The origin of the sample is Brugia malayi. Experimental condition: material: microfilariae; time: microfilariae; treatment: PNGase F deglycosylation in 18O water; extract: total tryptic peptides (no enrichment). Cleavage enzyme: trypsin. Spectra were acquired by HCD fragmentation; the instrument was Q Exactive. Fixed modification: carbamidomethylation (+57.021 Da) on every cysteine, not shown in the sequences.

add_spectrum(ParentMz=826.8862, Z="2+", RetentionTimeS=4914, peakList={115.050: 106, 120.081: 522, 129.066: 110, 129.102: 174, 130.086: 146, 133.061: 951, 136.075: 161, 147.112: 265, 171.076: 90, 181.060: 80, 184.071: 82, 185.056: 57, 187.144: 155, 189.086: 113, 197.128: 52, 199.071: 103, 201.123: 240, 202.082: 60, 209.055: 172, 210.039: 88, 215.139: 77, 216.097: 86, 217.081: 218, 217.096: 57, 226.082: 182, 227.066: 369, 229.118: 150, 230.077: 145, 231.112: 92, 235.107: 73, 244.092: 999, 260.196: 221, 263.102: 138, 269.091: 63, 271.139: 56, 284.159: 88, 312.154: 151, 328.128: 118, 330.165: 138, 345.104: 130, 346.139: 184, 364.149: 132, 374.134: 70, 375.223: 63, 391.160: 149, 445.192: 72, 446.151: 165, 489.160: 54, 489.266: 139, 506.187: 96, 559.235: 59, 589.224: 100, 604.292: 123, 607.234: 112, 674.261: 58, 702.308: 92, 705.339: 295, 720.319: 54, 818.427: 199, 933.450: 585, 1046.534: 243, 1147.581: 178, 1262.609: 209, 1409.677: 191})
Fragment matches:
147.112	y1
260.196	y2
375.223	y3
489.266	y4
604.292	y5
705.339	y6
818.427	y7
933.450	y8
1046.534	y9
1147.581	y10
1262.609	y11
1409.677	y12
244.092	b2
391.160	b3
506.187	b4
607.234	b5
720.319	b6
129.102	y1-H2O
130.086	y1-NH3
226.082	b2-H2O
227.066	b2-NH3
374.134	b3-NH3
489.160	b4-NH3
589.224	b5-H2O
702.308	b6-H2O
216.097	a2
187.144	int. TI-CO
189.086	int. DT-CO
197.128	int. TI-H2O
199.071	int. DT-H2O
201.123	int. ID-CO
202.082	int. DN-CO
215.139	int. TI
217.081	int. DT
229.118	int. ID
230.077	int. DN
235.107	int. FD-CO
263.102	int. FD
312.154	int. DTI-H2O
330.165	int. DTI
345.104	int. DND
346.139	int. FDT-H2O
364.149	int. FDT
445.192	int. DTID
446.151	int. TDND
120.081	F immonium
First choice: DQFDTIDLTDNDIK, probability 99%
Modified residues: none
Formula: C70H109N17O29
Calculated monoisotopic mass: 1651.7577 Da
Cleavages seen: 12 of 13